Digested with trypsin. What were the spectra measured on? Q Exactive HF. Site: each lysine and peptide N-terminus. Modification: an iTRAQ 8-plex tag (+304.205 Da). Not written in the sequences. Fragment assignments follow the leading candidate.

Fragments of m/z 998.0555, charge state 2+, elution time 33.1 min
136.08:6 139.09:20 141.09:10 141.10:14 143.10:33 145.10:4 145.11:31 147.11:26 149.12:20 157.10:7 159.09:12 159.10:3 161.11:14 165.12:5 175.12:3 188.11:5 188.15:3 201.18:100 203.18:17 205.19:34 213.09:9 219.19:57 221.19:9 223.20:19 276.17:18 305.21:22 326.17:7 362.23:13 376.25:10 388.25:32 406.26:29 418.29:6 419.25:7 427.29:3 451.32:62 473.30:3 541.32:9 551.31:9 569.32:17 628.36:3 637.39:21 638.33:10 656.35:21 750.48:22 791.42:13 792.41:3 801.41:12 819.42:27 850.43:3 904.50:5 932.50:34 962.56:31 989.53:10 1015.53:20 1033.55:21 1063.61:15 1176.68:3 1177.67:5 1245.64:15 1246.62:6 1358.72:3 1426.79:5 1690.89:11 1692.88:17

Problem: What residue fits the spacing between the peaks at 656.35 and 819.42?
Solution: Subtraction gives 163.07, which matches the residue mass of tyrosine (Y) (163.06).

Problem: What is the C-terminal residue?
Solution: K, that is, lysine.

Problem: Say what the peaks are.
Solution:
451.32	y1
637.39	y2
750.48	y3
962.56	y5
1063.61	y6
1176.68	y7
1426.79	y9
406.26	b1
569.32	b2
656.35	b3
819.42	b4
932.50	b5
1033.55	b6
1245.64	b8
1358.72	b9
551.31	b2-H2O
801.41	b4-H2O
1015.53	b6-H2O
541.32	a2
628.36	a3
791.42	a4
904.50	a5
989.53	parent-NH3 2+
326.17	internal PDL
136.08	imm Y
159.09	imm W
305.21	tag ion

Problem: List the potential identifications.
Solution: TYSYLTPDLWK
Estimated confidence: 0.99

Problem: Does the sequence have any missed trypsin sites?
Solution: Count: 0.

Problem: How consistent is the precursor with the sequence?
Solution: Calc. m/z 998.0560, error -0.5 ppm.

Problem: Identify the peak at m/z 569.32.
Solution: m/z: 569.32 | Ion: b2 | Description: the first 2 residues (TY), charge 1+